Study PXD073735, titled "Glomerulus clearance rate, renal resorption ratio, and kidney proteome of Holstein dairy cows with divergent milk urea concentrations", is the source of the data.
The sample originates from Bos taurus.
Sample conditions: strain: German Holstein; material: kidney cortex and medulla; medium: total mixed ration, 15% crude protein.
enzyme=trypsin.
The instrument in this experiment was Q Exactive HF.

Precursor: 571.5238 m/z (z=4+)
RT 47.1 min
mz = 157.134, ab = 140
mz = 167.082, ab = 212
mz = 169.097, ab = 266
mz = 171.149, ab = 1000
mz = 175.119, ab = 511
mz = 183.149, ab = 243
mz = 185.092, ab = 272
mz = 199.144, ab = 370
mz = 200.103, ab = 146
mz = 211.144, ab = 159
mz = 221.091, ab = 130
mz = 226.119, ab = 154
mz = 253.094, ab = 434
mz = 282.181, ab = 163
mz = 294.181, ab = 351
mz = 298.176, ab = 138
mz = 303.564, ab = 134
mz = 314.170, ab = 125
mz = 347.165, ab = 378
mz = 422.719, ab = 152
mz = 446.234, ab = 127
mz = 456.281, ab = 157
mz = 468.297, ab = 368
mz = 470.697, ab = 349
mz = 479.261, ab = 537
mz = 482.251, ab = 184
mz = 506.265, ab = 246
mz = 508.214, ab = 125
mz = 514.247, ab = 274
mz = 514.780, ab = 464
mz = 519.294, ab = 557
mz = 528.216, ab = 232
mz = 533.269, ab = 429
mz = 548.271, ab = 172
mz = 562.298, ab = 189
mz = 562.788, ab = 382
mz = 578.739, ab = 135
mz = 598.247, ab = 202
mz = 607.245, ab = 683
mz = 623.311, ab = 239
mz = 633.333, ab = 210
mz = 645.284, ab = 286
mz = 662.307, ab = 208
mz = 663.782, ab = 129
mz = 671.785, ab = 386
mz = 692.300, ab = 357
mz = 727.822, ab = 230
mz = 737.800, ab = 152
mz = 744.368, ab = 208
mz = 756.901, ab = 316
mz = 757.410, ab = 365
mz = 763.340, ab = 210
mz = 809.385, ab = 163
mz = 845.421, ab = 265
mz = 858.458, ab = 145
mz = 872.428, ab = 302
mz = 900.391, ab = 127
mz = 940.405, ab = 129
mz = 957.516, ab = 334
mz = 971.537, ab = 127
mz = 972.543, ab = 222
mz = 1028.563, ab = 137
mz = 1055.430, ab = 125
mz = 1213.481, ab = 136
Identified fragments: {"175.119": "y1 +R", "508.214": "y3 +W(diox)D", "645.284": "y4 +H", "940.405": "y7 +GTH", "470.697": "y7++", "1055.430": "y8 +D", "528.216": "y8++", "578.739": "y9++ +T", "1213.481": "y10 +G", "607.245": "y10++", "663.782": "y11++ +L", "692.300": "y12++ +G", "727.822": "y13++ +A", "763.340": "y14++ +A", "199.144": "b2 +VV", "548.271": "b5 +YGE", "957.516": "b10", "598.247": "y10-H2O++", "171.149": "a2", "200.103": "internal-AAG", "282.181": "internal-PIA"}
Candidates:
  VVYGEPIAAGLGTDGTHHW(diox)DR [high]
PTMs: dioxidation on W19 | Share of listed intensity explained: 36% | Cleavages seen: 13 of 20 | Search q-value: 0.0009 | Protein match: Dihydropyrimidinase (DPYS, E1BFN6) | Residues: 304-324